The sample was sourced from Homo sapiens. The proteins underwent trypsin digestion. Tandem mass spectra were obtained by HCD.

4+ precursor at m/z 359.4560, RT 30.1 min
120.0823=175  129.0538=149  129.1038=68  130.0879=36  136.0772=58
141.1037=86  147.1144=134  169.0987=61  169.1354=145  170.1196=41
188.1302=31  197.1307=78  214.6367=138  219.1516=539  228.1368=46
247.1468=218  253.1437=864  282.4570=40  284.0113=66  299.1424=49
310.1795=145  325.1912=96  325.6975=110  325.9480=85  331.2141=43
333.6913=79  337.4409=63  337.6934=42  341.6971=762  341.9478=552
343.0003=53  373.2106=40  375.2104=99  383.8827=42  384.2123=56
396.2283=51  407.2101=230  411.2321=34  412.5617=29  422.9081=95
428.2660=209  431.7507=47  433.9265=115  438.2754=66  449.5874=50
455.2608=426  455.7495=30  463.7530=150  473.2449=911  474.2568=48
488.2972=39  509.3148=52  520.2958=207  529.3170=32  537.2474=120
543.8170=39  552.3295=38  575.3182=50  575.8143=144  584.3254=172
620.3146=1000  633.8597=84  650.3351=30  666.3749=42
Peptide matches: {"APVQLLM[Oxidation]HRPEK": 0.99}
PTMs: oxidation on M7
Error: +9.5 ppm
Backbone bonds with an ion: 10 of 11
Fragment ions: 147.11 y1, 373.21 y3, 529.32 y4, 666.37 y5, 333.69 y5^2+, 407.21 y6^2+, 463.75 y7^2+, 520.30 y8^2+, 584.33 y9^2+, 633.86 y10^2+, 422.91 y10^3+, 455.26 y11^3+, 341.70 y11^4+, 169.10 b2, 396.23 b4, 509.31 b5, 129.10 y1-H2O, 130.09 y1-NH3, 375.21 y6-CH4SO^2+, 431.75 y7-CH4SO^2+, 488.30 y8-CH4SO^2+, 552.33 y9-CH4SO^2+, 575.32 y9-H2O^2+, 575.81 y9-NH3^2+, 141.10 a2, 325.19 internal PVQ, 438.28 internal PVQL, 341.95 y11^4+ iso1